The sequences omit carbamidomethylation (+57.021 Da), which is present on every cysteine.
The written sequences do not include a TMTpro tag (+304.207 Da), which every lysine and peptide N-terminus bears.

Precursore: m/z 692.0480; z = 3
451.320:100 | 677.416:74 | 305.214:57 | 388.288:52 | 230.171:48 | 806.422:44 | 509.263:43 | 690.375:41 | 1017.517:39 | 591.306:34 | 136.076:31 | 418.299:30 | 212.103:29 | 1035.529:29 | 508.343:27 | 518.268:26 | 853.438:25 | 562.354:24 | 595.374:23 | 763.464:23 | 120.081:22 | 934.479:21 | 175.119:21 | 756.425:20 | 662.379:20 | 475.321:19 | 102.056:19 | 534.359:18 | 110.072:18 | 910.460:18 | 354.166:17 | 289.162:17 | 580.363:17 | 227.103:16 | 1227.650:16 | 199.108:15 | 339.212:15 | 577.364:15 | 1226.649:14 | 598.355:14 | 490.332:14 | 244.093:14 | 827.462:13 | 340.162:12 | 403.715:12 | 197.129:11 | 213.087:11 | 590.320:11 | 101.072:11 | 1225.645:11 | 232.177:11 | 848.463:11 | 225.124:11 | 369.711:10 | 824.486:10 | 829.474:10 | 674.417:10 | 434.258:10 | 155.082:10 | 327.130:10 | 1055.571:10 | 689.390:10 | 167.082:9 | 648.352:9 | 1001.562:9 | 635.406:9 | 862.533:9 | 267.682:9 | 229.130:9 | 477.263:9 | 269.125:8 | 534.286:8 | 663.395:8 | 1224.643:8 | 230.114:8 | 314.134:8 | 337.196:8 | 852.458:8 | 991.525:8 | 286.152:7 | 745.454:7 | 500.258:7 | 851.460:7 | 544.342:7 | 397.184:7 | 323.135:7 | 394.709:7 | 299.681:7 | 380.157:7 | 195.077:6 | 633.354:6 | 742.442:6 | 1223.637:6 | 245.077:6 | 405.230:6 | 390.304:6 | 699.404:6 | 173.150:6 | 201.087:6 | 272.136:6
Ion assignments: 451.320: y1, 305.214: intact tag, 806.422: b5, 1017.517: b7-H2O, 418.299: b1, 212.103: internal-AGT-H2O, 1035.529: b7, 562.354: b3, 763.464: y5-CH4SO, 934.479: b6, 756.425: y4, 475.321: b2, 102.056: imm. E, 534.359: a3, 598.355: y2, 827.462: y5, 101.072: imm. Q, 369.711: y4-H2O++, 635.406: y3-CH4SO, 862.533: y6-CH4SO, 267.682: y2-CH4SO++, 230.114: internal-AGT, 544.342: b3-H2O, 299.681: y2++, 405.230: y5-H2O++, 390.304: a1, 699.404: y3
Putative IDs:
1. LGSEDQTIVAGTM(+15.99)K | near certain
Elemental formula: C76[13C]14H154N18[15N]4O30S
Monoisotopic mass: 2073.1273 Da
Mass error: -2.5 ppm
Cleavages seen: 11 of 13
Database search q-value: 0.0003

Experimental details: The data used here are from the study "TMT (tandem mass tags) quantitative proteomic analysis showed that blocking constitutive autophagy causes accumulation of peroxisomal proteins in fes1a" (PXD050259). Taxonomy: Arabidopsis thaliana. Recorded for this sample: material: seedlings; medium: MS solid medium. Proteins were proteolysed with trypsin. Acquisition: HCD on Q Exactive HF.